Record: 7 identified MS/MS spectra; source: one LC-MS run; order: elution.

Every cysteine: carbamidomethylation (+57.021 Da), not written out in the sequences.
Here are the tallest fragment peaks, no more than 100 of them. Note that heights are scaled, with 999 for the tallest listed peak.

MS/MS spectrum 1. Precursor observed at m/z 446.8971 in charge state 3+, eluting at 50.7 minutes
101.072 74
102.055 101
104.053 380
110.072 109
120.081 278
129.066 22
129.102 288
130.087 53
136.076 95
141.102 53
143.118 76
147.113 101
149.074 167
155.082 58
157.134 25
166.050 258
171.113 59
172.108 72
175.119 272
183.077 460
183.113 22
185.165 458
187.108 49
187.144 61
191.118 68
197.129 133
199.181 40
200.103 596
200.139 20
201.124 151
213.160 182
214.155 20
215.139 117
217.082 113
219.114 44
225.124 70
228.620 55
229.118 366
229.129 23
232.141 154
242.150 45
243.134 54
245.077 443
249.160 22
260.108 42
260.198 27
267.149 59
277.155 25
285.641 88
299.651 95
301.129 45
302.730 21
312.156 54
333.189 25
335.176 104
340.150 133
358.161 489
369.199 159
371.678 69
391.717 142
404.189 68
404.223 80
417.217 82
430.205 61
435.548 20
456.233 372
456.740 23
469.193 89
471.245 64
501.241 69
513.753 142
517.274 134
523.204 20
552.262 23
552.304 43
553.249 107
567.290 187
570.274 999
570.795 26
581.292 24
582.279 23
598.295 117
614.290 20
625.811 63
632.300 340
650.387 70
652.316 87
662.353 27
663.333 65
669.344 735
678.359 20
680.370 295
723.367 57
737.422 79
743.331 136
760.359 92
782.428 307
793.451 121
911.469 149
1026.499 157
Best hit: AQLN[Deamidated]ELVNSHGR
How sure: almost certain
Source protein: Envoplakin (EVPL, Q92817) | Protein's organism: Homo sapiens
Identified fragments:
mz,ion
570.274,y5
669.344,y6
200.103,b2
358.161,int(LN[Deamidated]E)
183.077,b2-NH3
456.233,y4
782.428,y7
175.119,y1
369.199,y3
1026.499,y9
232.141,y2
911.469,y8
391.717,y7(2+)
513.753,y9(2+)
340.150,int(LN[Deamidated]E-H2O)
110.072,H immonium
553.249,y5-NH3
335.176,y6(2+)
102.055,E immonium
285.641,y5(2+)
652.316,y6-NH3
101.072,Q immonium
172.108,a2
471.245,int(LN[Deamidated]EL)
625.811,y11-NH3(2+)
228.620,y4(2+)
552.262,y5-H2O

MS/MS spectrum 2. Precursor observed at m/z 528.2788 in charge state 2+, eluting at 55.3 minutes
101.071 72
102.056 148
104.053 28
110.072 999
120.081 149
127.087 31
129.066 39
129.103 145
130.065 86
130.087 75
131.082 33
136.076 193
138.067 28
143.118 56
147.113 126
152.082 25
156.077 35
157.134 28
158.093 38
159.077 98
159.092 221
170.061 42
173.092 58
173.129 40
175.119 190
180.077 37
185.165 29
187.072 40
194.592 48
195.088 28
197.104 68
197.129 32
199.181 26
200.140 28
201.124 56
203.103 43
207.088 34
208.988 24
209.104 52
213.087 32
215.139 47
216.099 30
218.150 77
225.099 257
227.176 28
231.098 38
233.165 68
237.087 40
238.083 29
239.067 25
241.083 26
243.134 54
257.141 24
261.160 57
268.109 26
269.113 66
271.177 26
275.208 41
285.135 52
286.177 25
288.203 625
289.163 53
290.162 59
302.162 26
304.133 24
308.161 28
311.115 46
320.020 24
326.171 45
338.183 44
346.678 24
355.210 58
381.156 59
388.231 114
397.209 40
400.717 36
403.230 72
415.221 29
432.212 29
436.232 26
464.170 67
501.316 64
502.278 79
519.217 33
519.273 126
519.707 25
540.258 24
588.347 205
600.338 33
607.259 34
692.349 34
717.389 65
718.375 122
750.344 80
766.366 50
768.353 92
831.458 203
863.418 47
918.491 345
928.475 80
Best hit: HSLSLDDIR
How sure: almost certain
Source protein: FERM domain-containing protein 6 (FRMD6, Q96NE9) | Protein's organism: Homo sapiens
Identified fragments:
mz,ion
110.072,H immonium
288.203,y2
918.491,y8
225.099,b2
831.458,y7
175.119,y1
519.273,prec-H2O(2+)
718.375,y6
768.353,b7
750.344,b7-H2O
403.230,y3
197.104,a2
201.124,int(SL)
338.183,b3
173.129,int(SL-CO)
158.093,y1-NH3
207.088,b2-H2O
432.212,b8-H2O(2+)
271.177,y2-NH3

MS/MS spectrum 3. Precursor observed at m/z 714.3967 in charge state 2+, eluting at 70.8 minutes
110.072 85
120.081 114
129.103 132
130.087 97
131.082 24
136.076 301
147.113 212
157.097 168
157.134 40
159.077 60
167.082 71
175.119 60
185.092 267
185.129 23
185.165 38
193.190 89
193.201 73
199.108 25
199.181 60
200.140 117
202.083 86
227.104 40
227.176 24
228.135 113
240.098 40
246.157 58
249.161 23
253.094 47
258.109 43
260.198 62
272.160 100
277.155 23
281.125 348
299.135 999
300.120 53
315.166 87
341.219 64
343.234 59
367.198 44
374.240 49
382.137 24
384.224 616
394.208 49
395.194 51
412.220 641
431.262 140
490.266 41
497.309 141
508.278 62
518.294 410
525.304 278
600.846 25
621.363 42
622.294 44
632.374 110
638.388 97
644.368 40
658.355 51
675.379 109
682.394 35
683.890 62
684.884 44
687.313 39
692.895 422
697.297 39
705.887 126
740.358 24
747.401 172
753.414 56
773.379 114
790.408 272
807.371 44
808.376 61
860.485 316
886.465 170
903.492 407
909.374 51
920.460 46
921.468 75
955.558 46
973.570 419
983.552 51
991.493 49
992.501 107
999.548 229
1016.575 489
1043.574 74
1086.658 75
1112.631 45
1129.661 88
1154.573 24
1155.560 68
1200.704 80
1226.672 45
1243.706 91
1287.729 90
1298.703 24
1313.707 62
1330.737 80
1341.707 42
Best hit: PSNILLDR[Deamidated]SGNIK
How sure: almost certain
Source protein: Dual specificity mitogen-activated protein kinase kinase 4 (MAP2K4, P45985) | Protein's organism: Homo sapiens
Identified fragments:
mz,ion
299.135,b3
412.220,b4
384.224,a4
1016.575,y9
518.294,y5
903.492,y8
281.125,b3-H2O
525.304,b5
790.408,y7
185.092,b2
999.548,y9-NH3
147.113,y1
886.465,y8-NH3
157.097,a2
497.309,a5
431.262,y4
129.103,y1-H2O
705.887,prec-NH3(2+)
200.140,int(NI-CO)
773.379,y7-NH3
228.135,int(NI)
675.379,y6
130.087,y1-NH3
638.388,b6
1243.706,y11
1129.661,y10
315.166,int(SNI)
202.083,int(SN)
1330.737,y12
167.082,b2-H2O
341.219,int(NIL)
1313.707,y12-NH3
260.198,y2
508.278,b5-NH3
199.181,int(IL-CO)
753.414,b7
658.355,y6-NH3
395.194,b4-NH3
394.208,b4-H2O
374.240,y3
1226.672,y11-NH3
1112.631,y10-NH3
621.363,b6-NH3
490.266,b9-H2O(2+)
227.176,int(IL)

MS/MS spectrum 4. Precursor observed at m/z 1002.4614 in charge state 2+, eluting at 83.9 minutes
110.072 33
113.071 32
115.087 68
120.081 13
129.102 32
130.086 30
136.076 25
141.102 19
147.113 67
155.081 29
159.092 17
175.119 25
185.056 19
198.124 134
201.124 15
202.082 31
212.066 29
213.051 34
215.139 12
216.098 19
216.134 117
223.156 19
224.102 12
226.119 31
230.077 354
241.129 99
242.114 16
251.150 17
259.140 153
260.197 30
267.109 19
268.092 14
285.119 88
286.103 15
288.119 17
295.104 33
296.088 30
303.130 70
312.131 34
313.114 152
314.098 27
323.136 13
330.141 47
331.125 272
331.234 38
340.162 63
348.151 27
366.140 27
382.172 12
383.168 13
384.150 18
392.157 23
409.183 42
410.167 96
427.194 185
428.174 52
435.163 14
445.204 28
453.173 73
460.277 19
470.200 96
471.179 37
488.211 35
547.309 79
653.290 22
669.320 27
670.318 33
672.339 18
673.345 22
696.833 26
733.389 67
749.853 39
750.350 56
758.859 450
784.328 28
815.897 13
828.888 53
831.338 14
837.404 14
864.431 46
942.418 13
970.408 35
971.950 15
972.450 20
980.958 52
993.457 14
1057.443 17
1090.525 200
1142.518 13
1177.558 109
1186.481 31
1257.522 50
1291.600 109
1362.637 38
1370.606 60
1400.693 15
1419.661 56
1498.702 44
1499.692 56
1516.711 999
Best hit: DNTR[Deamidated]PGANSPEMWSEAIK
How sure: almost certain
Source protein: ATP-dependent RNA helicase DDX1 (DDX1, Q92499) | Protein's organism: Homo sapiens
Identified fragments:
mz,ion
1516.711,y14
758.859,y14(2+)
230.077,b2
331.125,b3
1090.525,y9
427.194,int(PGANS)
259.140,int(TR[Deamidated])
313.114,b3-H2O
1177.558,y10
1291.600,y11
241.129,int(TR[Deamidated]-H2O)
470.200,b4-H2O
547.309,y5
303.130,a3
147.113,y1
733.389,y6
340.162,int(PGAN)
1499.692,y14-NH3
750.350,y14-NH3(2+)
1419.661,y13
828.888,y15-NH3(2+)
330.141,int(GANS)
864.431,y7
1498.702,y14-H2O
749.853,y14-H2O(2+)
331.234,y3
1362.637,y12
471.179,b4-NH3
488.211,b4
213.051,b2-NH3
129.102,y1-H2O
202.082,a2
226.119,int(PGA)
260.197,y2
130.086,y1-NH3
212.066,b2-H2O
155.081,int(PG)
314.098,b3-NH3
460.277,y4
216.098,int(NT)
159.092,W immonium
288.119,int(SEA)
837.404,y15(2+)

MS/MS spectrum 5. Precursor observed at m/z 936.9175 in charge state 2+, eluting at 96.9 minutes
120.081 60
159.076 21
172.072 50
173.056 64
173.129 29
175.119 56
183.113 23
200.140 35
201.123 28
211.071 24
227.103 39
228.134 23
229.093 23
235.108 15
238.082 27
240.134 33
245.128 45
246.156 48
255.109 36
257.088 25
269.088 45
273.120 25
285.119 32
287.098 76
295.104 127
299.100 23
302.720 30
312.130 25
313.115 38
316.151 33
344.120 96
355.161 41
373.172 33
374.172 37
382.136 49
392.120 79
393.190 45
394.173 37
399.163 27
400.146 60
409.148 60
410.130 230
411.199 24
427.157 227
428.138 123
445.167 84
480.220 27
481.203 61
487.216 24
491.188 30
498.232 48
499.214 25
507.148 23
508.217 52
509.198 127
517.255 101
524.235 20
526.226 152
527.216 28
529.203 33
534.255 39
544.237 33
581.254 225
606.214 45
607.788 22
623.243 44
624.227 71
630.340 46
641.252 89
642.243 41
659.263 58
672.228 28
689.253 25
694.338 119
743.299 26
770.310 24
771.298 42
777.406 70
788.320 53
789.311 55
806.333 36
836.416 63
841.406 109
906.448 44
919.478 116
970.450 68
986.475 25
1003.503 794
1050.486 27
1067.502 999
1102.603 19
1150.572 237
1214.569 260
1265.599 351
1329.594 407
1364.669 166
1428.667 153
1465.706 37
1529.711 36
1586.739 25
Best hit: DGNGTVDFPEFLGMM[Oxidation]AR
How sure: highly likely
Alternative assignments: DGNGTVDFPEFLGM[Oxidation]MAR - less likely
Source protein: Calmodulin-like protein 3 (CALML3, P27482) | Protein's organism: Homo sapiens
Identified fragments, assuming the first:
mz,ion
1067.502,y9
1003.503,y9-CH4SO
1329.594,y11
1265.599,y11-CH4SO
1214.569,y10
1150.572,y10-CH4SO
427.157,b5-H2O
581.254,y5
1364.669,y12-CH4SO
1428.667,y12
526.226,b6-H2O
428.138,b5-NH3
694.338,y6
841.406,y7
517.255,y5-CH4SO
344.120,b4
641.252,b7-H2O
445.167,b5
287.098,b3
777.406,y7-CH4SO
970.450,y8
173.056,b2
120.081,F immonium
659.263,b7
175.119,y1
789.311,b8-NH3
788.320,b8-H2O
172.072,int(GN)
246.156,y2
630.340,y6-CH4SO
245.128,int(FP)
393.190,y3
269.088,b3-H2O
906.448,y8-CH4SO
642.243,b7-NH3
534.255,y9(2+)
227.103,int(PE)
374.172,int(FPE)
1465.706,y13-CH4SO
255.109,int(NGT-H2O)
1529.711,y13
806.333,b8
544.237,b6
373.172,int(GTVD)
316.151,int(TVD)
173.129,int(TV-CO)
201.123,int(TV)
527.216,b6-NH3
1586.739,y14
273.120,int(NGT)
183.113,int(TV-H2O)
229.093,int(GNG)
607.788,y10(2+)
159.076,int(GT)
524.235,y4

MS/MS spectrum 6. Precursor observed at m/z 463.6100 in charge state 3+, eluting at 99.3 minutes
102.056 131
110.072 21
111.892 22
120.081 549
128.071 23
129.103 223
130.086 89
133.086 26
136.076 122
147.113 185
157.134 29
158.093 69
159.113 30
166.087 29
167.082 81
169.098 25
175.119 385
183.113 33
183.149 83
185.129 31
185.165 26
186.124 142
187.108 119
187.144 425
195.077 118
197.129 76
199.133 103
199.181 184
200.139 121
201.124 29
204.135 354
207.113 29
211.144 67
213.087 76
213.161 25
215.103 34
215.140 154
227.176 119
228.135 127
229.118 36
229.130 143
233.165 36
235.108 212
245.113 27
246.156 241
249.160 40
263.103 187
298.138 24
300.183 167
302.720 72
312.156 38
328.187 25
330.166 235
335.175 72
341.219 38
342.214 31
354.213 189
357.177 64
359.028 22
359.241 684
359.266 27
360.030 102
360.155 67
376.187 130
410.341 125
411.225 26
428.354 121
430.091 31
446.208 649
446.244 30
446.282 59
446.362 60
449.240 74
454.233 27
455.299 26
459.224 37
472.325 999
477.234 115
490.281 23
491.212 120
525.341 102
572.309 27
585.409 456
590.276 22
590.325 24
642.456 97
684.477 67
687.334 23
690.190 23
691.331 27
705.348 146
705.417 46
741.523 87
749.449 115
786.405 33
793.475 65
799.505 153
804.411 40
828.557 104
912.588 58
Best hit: TLDFIDVLLLAR
How sure: almost certain
Source protein: Ultra-long-chain fatty acid omega-hydroxylase (CYP4F22, Q6NT55) | Protein's organism: Homo sapiens
Identified fragments:
mz,ion
472.325,y4
359.241,y3
120.081,F immonium
585.409,y5
187.144,a2
175.119,y1
246.156,y2
330.166,b3
235.108,int(DF-CO)
263.103,int(DF)
199.181,int(LL-CO)
215.140,b2
799.505,y7
705.348,b6
229.130,y2-NH3
376.187,int(LDF)
491.212,int(DFID)
187.108,int(DV-CO)
227.176,int(LL)
477.234,b4
197.129,b2-H2O
449.240,a4
158.093,y1-NH3
684.477,y6
912.588,y8
804.411,b7
312.156,b3-H2O
459.224,b4-H2O
229.118,int(LD)
215.103,int(DV)
786.405,b7-H2O
342.214,y3-NH3
185.129,int(LA)
201.124,int(LD-CO)
157.134,int(LA-CO)
572.309,b5-H2O
455.299,y4-NH3
185.165,int(VL-CO)
213.161,int(VL)
328.187,int(IDV)
590.325,b5
687.334,b6-H2O

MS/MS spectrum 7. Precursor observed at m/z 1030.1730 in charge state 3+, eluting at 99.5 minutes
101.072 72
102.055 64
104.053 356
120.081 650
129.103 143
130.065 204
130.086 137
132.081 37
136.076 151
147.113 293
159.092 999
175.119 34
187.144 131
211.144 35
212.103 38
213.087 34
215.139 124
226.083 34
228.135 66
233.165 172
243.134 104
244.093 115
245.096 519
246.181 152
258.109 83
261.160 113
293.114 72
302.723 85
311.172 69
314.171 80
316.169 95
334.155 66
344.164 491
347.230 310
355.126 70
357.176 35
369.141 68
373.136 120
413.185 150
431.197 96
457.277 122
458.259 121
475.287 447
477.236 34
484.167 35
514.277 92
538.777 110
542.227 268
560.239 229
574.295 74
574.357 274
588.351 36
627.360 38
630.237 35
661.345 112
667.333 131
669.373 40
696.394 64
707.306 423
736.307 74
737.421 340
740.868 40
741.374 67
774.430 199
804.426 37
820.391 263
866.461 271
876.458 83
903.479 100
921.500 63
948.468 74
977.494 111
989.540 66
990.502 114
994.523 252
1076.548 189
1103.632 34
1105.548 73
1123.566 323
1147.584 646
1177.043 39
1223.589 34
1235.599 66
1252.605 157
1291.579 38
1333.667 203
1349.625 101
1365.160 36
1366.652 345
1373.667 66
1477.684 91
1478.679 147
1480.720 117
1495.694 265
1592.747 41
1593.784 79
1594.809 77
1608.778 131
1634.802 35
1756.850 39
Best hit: [Acetyl]-AMVSEFLKQAWFIENEEQEYVQTVK
How sure: almost certain
Source protein: Annexin A1 (ANXA1, P04083) | Protein's organism: Homo sapiens
Identified fragments:
mz,ion
159.092,W immonium
120.081,F immonium
1147.584,b10
245.096,b2
344.164,b3
475.287,y4
707.306,b6
104.053,M immonium
1366.652,y11
737.421,y6
1123.566,y9
347.230,y3
147.113,y1
574.357,y5
866.461,y7
542.227,b5-H2O
1495.694,y12
820.391,b7
994.523,y8
560.239,b5
1333.667,b11
1076.548,b9
233.165,int(FL-CO)
1252.605,y10
246.181,y2
136.076,Y immonium
413.185,b4-H2O
1478.679,y12-NH3
129.103,y1-H2O
130.086,y1-NH3
667.333,b11(2+)
1608.778,y13
215.139,int(IE-CO)
457.277,y4-H2O
458.259,y4-NH3
373.136,int(ENE)
1480.720,b12
244.093,int(EN)
261.160,int(FL)
977.494,y8-NH3
538.777,b9(2+)
243.134,int(IE)
1349.625,y11-NH3
431.197,b4
316.169,a3
514.277,int(KQAW)
1477.684,y12-H2O
258.109,int(EQ)
574.295,b10(2+)
1105.548,y9-H2O
293.114,int(EY)
101.072,Q immonium
355.126,int(ENE-H2O)
741.374,b12(2+) isotope
228.135,int(VQ)
334.155,int(WF)
102.055,E immonium
740.868,b12(2+)
357.176,int(IEN)
477.236,int(SEFL)
226.083,int(EN-H2O)

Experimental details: Source organism: Homo sapiens. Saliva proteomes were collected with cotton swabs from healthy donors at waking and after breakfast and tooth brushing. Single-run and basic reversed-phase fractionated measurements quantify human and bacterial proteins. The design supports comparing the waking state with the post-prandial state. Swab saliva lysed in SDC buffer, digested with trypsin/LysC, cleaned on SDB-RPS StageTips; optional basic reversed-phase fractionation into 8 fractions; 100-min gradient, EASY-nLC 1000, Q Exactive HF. Conditions of this sample: material: saliva; clinical group: healthy; fraction: 3. Digestion: trypsin. Fragmentation was done with HCD.